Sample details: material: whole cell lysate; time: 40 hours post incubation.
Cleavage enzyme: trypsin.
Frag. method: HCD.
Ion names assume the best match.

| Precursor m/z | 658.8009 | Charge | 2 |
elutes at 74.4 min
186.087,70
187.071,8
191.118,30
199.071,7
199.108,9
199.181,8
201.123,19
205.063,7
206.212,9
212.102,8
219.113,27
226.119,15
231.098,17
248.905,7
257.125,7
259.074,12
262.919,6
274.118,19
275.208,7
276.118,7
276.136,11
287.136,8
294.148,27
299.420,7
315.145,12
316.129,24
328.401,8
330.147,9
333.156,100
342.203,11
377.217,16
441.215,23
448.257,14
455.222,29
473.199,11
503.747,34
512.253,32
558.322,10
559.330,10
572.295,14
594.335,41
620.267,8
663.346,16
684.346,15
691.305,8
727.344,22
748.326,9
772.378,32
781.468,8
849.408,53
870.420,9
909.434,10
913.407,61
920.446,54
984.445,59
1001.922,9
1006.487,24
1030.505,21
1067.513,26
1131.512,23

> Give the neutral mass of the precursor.
The neutral mass is 1315.587 Da, from (m/z − 1.00728) × 2.

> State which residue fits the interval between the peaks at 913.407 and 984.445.
Observed 71.038, residue mass 71.037, matched to alanine (A).

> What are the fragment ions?
294.148 → y2
441.215 → y3
512.253 → y4
727.344 → y6
913.407 → y8
984.445 → y9
1131.512 → y10
186.087 → b2
333.156 → b3
276.136 → y2-H2O
377.217 → y3-CH4SO
448.257 → y4-CH4SO
663.346 → y6-CH4SO
849.408 → y8-CH4SO
920.446 → y9-CH4SO
1067.513 → y10-CH4SO
315.145 → b3-H2O
316.129 → b3-NH3
287.136 → internal SQA

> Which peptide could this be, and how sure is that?
#1 NAFAGESQAFM(ox)K - 0.99

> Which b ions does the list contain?
b2 and b3.

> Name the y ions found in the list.
y2, y3, y4, y6, y8, y9 and y10.

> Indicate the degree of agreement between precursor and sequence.
The calculated m/z comes out at 658.8006, for an error of +0.4 ppm.

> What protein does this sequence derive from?
Rubrerythrin (CT1327, Q8KCT4), residues 10 to 21.